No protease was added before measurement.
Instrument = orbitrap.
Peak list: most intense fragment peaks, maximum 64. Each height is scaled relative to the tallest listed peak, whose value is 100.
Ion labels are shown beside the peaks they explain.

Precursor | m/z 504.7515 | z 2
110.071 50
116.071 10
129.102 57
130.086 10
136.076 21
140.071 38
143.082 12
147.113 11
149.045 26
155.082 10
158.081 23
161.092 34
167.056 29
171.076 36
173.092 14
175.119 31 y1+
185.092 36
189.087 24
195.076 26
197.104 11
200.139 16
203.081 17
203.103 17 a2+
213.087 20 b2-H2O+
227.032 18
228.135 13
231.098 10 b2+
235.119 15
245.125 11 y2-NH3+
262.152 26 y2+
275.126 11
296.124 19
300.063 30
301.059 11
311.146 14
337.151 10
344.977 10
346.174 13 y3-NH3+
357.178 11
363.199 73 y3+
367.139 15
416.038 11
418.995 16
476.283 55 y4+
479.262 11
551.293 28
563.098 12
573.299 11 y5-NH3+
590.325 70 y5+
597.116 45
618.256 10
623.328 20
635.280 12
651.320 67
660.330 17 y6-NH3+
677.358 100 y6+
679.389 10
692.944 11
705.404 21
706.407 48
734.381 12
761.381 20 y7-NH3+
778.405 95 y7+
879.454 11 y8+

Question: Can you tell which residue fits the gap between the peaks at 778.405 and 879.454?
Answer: The spacing comes out at 101.049. That corresponds to threonine (T), residue mass 101.048.

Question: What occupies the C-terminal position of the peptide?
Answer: R, arginine.

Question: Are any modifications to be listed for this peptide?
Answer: Modifications to report: none.

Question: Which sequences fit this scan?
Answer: ETTSNITSR
Estimated probability: 99%
Other candidates: n/a

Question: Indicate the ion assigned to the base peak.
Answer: m/z 677.358 is due to y6+, that is, the last 6 residues (SNITSR), charge 1+.

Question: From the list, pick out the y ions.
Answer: y1, y2, y3, y4, y5, y6, y7 and y8.